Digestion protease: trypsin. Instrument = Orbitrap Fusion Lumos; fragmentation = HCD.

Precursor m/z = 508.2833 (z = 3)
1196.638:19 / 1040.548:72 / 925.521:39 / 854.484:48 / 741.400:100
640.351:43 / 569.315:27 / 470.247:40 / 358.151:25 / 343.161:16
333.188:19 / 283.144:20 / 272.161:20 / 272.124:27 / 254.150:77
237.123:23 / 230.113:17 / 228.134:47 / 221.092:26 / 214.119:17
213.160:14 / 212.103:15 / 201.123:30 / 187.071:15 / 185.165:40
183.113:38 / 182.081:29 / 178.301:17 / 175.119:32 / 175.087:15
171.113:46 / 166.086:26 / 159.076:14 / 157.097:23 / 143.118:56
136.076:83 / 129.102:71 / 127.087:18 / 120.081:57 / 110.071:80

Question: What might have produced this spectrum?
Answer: VAGVGVDALTAVHGTR
Conf.: 99%
Also possible: none found

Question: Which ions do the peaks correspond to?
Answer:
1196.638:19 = y12 / 1040.548:72 = y10 / 925.521:39 = y9 / 854.484:48 = y8 / 741.400:100 = y7
640.351:43 = y6 / 569.315:27 = y5 / 470.247:40 = y4 / 358.151:25 = none / 343.161:16 = GVDA internal
333.188:19 = y3 / 283.144:20 = none / 272.161:20 = TAV internal / 272.124:27 = GVD internal / 254.150:77 = TAV-H2O internal
237.123:23 = none / 230.113:17 = none / 228.134:47 = b3 / 221.092:26 = none / 214.119:17 = GVG internal
213.160:14 = none / 212.103:15 = none / 201.123:30 = none / 187.071:15 = DA internal / 185.165:40 = none
183.113:38 = none / 182.081:29 = none / 178.301:17 = none / 175.119:32 = y1 / 175.087:15 = none
171.113:46 = b2 / 166.086:26 = none / 159.076:14 = GT internal / 157.097:23 = GV internal / 143.118:56 = a2
136.076:83 = none / 129.102:71 = GV-CO internal / 127.087:18 = none / 120.081:57 = none / 110.071:80 = immonium H

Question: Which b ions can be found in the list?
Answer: b2 and b3.